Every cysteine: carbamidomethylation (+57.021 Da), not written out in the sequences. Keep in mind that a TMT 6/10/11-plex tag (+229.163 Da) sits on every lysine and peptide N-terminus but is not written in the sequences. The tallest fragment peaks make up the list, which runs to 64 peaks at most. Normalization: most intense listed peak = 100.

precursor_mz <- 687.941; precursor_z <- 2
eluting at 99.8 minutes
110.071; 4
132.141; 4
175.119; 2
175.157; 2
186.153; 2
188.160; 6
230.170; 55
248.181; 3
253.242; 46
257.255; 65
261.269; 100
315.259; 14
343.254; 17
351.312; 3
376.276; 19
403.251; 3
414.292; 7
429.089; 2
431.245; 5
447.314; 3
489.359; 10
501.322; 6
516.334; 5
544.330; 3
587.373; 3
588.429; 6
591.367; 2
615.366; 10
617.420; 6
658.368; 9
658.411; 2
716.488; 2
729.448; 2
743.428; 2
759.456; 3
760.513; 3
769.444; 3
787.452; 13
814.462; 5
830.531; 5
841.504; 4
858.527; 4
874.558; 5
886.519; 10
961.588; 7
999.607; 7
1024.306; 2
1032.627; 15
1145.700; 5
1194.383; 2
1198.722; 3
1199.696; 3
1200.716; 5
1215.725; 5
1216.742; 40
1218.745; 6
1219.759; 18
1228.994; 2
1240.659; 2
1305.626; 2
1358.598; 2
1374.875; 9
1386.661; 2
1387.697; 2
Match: IASNATVLK
Certainty: 0.99
Other possibilities: none
Elemental formula: C56[13C]8H113N13[15N]2O17
Explained intensity: 36%
Backbone bonds with an ion: 7 of 8
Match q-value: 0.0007
Protein match: Uncharacterized protein (MGAL_10B009474, A0A8B6FAK8)
Peak labels:
  230.170 whole tag
  315.259 a1
  343.254 b1
  376.276 y1
  414.292 b2
  489.359 y2
  501.322 b3
  587.373 a4
  588.429 y3
  615.366 b4
  759.456 a6
  760.513 y5
  769.444 b6-18
  787.452 b6
  858.527 a7
  874.558 y6
  886.519 b7
  961.588 y7
  999.607 b8
  1032.627 y8
  1374.875 precursor

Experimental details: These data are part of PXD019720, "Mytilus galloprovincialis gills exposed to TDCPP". The sample is from Mytilus galloprovincialis. Sample details: run type: fraction series; material: gills; mixed conditions: control, solvent control (acetone) and TDCPP 10 µg/L at 7 and 28 days; extract: high pH reversed-phase peptide fraction; fraction: fraction 7. The protein sample was treated with trypsin for digestion. Which instrument? LTQ Orbitrap Elite.